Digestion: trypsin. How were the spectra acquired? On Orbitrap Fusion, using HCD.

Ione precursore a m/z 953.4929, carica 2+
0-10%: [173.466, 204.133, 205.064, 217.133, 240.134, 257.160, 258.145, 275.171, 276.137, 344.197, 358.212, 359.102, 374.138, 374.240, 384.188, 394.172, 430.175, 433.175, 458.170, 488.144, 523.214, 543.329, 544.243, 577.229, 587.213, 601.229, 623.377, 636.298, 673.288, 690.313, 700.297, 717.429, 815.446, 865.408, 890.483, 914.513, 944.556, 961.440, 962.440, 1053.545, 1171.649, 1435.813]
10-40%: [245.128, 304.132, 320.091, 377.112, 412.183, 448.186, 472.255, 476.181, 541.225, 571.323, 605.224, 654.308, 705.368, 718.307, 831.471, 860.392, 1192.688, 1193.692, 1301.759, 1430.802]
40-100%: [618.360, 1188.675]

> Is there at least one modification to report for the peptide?
Yes, the peptide has oxidation on M3.

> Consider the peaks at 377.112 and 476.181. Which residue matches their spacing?
The residue mass of valine (V) is 99.068, which matches the gap of 99.069.

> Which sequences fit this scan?
GDM(+15.99)GVEIPFINVPFVQK
Estimated confidence: 99%
Could also be: none

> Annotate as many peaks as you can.
205.064,int. M(+15.99)G
217.133,int. PF-CO
245.128,int. PF
257.160,y2-H2O
258.145,y2-NH3
275.171,y2
304.132,int. M(+15.99)GV
320.091,b3
344.197,int. VPF
358.212,int. IPF
359.102,b4-H2O
374.240,y3
377.112,b4
412.183,b5-CH4SO
433.175,int. M(+15.99)GVE
448.186,a5
458.170,b5-H2O
472.255,int. PFIN
476.181,b5
541.225,b6-CH4SO
571.323,int. PFINV
577.229,a6
587.213,b6-H2O
605.224,b6
618.360,y5
654.308,b7-CH4SO
690.313,a7
700.297,b7-H2O
717.429,y6
718.307,b7
831.471,y7
944.556,y8
1171.649,y10-NH3
1188.675,y10
1301.759,y11
1430.802,y12

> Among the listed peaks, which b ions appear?
b3, b4, b5, b6 and b7.

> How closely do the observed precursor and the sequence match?
We calculate m/z 953.4926, so the error is +0.3 ppm.